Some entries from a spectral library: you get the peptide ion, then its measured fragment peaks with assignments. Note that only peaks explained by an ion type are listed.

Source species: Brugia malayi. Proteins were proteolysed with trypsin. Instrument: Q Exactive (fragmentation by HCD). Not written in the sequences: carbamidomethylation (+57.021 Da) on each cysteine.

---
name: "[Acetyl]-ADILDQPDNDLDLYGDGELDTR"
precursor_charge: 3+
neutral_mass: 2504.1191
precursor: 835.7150
mz: [101.07, 102.05, 114.05, 136.08, 158.09, 175.12, 185.09, 187.07, 201.12, 213.09, 229.08, 229.12, 230.08, 244.09, 259.14, 276.17, 314.17, 327.13, 342.16, 357.18, 391.19, 442.15, 455.25, 504.28, 513.23, 555.24, 570.27, 670.26, 690.34, 805.37, 862.39, 904.40, 904.90, 1025.45, 1138.53, 1253.56, 1254.56]
intensity: [7, 7, 15, 72, 9, 22, 8, 7, 35, 17, 22, 15, 9, 7, 7, 100, 39, 9, 72, 6, 7, 27, 26, 10, 7, 6, 6, 20, 32, 11, 58, 12, 15, 27, 7, 6, 7]
ion: ["immonium Q", "immonium E", "b1", "immonium Y", "y1-NH3", "y1", "int. PD-CO", "int. GE", "int. DI-CO", "int. PD", "b2", "int. DI", "int. DN", "int. DQ", "y2-NH3", "y2", "a3", "int. PDN", "b3", "int. LDQ", "y3", "int. PDND", "b4", "y4", "y9++", "int. PDNDL", "b5", "int. PDNDLD", "y6", "y7", "y8", "y16++", "y16++ 13C", "y9", "y10", "y11", "y11 13C"]
Match probability: 99%

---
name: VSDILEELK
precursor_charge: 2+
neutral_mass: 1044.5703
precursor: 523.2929
mz: [129.10, 130.09, 147.11, 159.11, 169.10, 175.07, 187.11, 199.18, 201.12, 203.07, 215.14, 227.17, 229.12, 231.10, 241.08, 243.13, 259.09, 260.20, 284.12, 298.14, 302.13, 316.15, 342.20, 371.23, 372.17, 387.22, 389.24, 415.22, 429.23, 514.28, 518.28, 631.36, 744.45, 859.47, 928.49, 946.50]
intensity: [34, 29, 42, 61, 5, 4, 61, 22, 36, 4, 28, 17, 26, 5, 4, 46, 16, 24, 27, 3, 27, 25, 6, 25, 21, 21, 13, 6, 5, 4, 31, 65, 27, 76, 6, 100]
ion: ["y1-H2O", "y1-NH3", "y1", "a2", "b2-H2O", "int. SD-CO", "b2", "int. IL-CO", "int. DI-CO", "int. SD", "int. LE-CO", "int. IL", "int. DI", "int. EE-CO", "int. EE-H2O", "int. LE", "int. EE", "y2", "b3-H2O", "int. SDI-H2O", "b3", "int. SDI", "int. DIL", "y3-H2O", "int. LEE", "a4", "y3", "b4", "int. SDIL", "precursor-H2O++", "y4", "y5", "y6", "y7", "y8-H2O", "y8"]
Match probability: 99%